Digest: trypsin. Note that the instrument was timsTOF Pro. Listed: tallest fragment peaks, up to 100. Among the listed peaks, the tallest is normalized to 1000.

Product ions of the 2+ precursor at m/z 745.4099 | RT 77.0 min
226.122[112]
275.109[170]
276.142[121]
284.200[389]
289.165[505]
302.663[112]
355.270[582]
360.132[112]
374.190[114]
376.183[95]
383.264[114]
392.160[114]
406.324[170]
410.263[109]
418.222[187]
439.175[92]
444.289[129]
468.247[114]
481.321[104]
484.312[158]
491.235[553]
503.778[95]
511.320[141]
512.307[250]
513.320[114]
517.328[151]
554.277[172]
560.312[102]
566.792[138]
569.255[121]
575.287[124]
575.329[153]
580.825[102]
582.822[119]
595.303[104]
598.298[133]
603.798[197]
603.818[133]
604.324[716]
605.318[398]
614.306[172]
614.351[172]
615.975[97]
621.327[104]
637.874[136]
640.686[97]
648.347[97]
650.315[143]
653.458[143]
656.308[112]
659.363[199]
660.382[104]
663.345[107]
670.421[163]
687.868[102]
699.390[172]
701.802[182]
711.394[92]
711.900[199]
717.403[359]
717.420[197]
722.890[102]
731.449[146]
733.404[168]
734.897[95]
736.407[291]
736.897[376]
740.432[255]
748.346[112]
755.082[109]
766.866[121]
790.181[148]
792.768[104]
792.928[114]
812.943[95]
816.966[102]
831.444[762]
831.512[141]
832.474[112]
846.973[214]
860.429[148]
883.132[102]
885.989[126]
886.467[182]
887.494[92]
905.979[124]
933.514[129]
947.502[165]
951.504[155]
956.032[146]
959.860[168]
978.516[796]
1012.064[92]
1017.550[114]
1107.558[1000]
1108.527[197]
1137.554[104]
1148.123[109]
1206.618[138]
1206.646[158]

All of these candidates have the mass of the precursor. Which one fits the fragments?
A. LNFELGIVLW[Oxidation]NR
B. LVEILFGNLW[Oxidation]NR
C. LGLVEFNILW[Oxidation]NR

The answer is C. b and y ions matched: 3 for A, 3 for B and 13 for C.

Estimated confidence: 0.90
Fragment assignments: 284.200: b(3); 289.165: y(2); 355.270: a(4); 383.264: b(4); 484.312: a(5); 491.235: y(3); 512.307: b(5); 554.277: y(8)++; 595.303: y(9)-NH3++; 603.818: y(9)++; 604.324: y(4); 717.403: y(5); 736.407: p-H2O++; 736.897: p-NH3++; 831.444: y(6); 978.516: y(7); 1107.558: y(8); 1206.618: y(9)